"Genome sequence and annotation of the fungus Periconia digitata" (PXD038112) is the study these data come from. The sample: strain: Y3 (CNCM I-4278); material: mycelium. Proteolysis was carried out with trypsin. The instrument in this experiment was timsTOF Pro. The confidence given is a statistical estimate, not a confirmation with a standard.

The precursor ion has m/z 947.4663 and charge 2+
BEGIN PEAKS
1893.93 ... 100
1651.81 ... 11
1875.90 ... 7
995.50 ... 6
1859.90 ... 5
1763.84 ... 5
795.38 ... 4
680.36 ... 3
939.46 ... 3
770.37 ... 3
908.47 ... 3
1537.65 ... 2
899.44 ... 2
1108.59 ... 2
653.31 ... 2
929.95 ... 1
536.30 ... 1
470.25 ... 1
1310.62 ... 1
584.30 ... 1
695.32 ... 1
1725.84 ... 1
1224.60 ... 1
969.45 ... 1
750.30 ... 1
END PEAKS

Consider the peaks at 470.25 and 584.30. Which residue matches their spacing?
The peaks are 114.05 apart, matching asparagine (N) with residue mass 114.04.

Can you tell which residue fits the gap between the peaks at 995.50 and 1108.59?
The interval measures 113.09 and matches leucine or isoleucine (L/I), residue mass 113.08.

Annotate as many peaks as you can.
y4+ at 536.30 | y6+ at 680.36 | y7+ at 795.38 | y8+ at 908.47 | y9+ at 995.50 | y10+ at 1108.59 | y12+ at 1310.62 | y15+ at 1651.81 | b4+ at 470.25 | b5+ at 584.30 | b8+ at 899.44 | b6-H2O+ at 653.31 | b9-NH3+ at 969.45 | prec+ at 1893.93

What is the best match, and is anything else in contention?
ELLNNSDLSLDGSLFEK - confident

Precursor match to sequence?
The expected m/z is 947.4756, making the error -9.9 ppm.